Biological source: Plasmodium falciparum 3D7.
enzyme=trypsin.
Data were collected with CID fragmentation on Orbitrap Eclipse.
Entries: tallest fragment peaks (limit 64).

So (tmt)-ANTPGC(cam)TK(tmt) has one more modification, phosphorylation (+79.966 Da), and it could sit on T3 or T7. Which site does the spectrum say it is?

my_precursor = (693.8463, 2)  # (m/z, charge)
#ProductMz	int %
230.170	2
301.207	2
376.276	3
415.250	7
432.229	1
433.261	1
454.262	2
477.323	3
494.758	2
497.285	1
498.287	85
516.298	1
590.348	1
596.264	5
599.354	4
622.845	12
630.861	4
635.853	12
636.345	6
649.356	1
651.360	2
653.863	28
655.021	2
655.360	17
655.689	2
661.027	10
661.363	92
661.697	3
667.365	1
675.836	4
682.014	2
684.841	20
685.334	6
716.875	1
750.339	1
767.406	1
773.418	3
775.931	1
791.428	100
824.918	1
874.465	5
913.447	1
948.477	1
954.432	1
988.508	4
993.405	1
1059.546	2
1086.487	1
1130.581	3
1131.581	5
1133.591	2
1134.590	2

The ion evidence from y2 at 477.323, b3 at 596.264 and y5 at 791.428 matches a modified T3 and not a modification on T7. The peptide is (tmt)-ANT(ph)PGC(cam)TK(tmt); the site is T3.

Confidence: 99%
Peak annotations: 230.170 whole tag, 301.207 b1, 376.276 y1, 415.250 b2, 477.323 y2, 494.758 y7-H3PO4^2+, 498.287 b3-H3PO4, 596.264 b3, 684.841 precursor-H2O^2+, 685.334 precursor-NH3^2+, 750.339 b5, 773.418 y5-H2O, 791.428 y5, 874.465 y6-H3PO4, 913.447 b7-H3PO4, 954.432 y6-H2O, 988.508 y7-H3PO4, 993.405 b7-H2O, 1086.487 y7